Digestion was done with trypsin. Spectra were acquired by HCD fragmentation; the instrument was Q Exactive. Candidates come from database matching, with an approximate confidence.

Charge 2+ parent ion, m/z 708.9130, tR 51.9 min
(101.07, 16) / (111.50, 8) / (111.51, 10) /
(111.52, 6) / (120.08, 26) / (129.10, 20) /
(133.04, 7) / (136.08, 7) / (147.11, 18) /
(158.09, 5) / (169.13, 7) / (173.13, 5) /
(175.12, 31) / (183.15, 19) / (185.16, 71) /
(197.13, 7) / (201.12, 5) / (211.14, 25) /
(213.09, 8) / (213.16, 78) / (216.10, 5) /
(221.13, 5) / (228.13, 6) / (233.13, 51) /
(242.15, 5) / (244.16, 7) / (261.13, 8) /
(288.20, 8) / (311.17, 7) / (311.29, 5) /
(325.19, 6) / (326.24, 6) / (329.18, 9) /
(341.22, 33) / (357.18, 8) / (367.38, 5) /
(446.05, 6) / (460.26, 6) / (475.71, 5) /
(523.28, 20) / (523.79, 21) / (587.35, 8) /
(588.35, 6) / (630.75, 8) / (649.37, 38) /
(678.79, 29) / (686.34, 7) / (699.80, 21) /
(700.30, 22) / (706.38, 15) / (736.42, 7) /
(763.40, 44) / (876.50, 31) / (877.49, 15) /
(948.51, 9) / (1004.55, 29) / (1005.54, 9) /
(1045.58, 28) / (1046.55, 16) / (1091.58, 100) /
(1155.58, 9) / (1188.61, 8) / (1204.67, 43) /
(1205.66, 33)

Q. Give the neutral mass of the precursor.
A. 1415.811 Da. Working: subtract the proton mass 1.00728 from the m/z, then multiply by 2.

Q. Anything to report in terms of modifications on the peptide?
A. No, nothing to report.

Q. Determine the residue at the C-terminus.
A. The residue is arginine (R).

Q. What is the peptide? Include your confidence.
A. IVISQLNPYTLR (confidence 0.99)

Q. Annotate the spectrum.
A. immonium Q at 101.07; immonium Y at 136.08; y1-NH3 at 158.09; int IS-CO at 173.13; y1 at 175.12; a2 at 185.16; int IS at 201.12; b2 at 213.16; int SQ at 216.10; int LN at 228.13; int QL at 242.15; y2 at 288.20; int ISQ-H2O at 311.17; int LNP at 325.19; b3 at 326.24; int ISQ at 329.18; y5 at 649.37; y7 at 876.50; y8 at 1004.55; y9 at 1091.58; y10 at 1204.67